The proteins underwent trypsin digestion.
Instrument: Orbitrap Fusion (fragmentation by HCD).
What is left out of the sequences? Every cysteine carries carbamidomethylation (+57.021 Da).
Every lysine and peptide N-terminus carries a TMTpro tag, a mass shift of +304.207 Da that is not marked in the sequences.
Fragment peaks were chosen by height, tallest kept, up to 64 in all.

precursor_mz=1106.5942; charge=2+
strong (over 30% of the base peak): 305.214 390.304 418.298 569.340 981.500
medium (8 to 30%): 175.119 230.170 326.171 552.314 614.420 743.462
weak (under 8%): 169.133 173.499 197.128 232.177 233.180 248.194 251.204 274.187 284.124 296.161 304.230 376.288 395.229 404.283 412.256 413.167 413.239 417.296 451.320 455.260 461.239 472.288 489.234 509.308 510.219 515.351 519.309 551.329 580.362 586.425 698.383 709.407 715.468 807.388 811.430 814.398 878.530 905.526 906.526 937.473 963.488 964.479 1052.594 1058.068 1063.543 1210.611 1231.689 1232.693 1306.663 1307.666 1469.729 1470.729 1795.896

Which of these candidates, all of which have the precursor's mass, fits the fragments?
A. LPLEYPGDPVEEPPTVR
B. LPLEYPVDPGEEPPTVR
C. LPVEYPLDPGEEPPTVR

LPVEYPLDPGEEPPTVR, candidate C. Counting the matched b and y ions gives 7 for A, 9 for B and 14 for C.

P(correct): 99%
Assigned peaks: 981.500 (y_9) | 418.298 (b_1) | 569.340 (y_5) | 390.304 (a_1) | 305.214 (cleaved tag) | 326.171 (internal-PVE) | 743.462 (b_4) | 552.314 (y_5-NH3) | 175.119 (y_1) | 614.420 (b_3) | 906.526 (b_5) | 698.383 (y_6) | 1307.666 (y_12 isotope) | 489.234 (internal-PVEY) | 1306.663 (y_12) | 197.128 (internal-PV) | 169.133 (internal-PV-CO) | 1232.693 (b_8 isotope) | 586.425 (a_3) | 1231.689 (b_8) | 715.468 (a_4) | 964.479 (y_9-NH3) | 515.351 (b_2) | 1470.729 (y_13 isotope) | 878.530 (a_5) | 413.167 (internal-PGEE) | 395.229 (internal-PPTV) | 284.124 (internal-PGE) | 510.219 (internal-PGEEP) | 274.187 (y_2) | 296.161 (internal-PPT) | 472.288 (y_4) | 1469.729 (y_13) | 963.488 (y_9-H2O) | 551.329 (y_5-H2O) | 455.260 (y_4-NH3)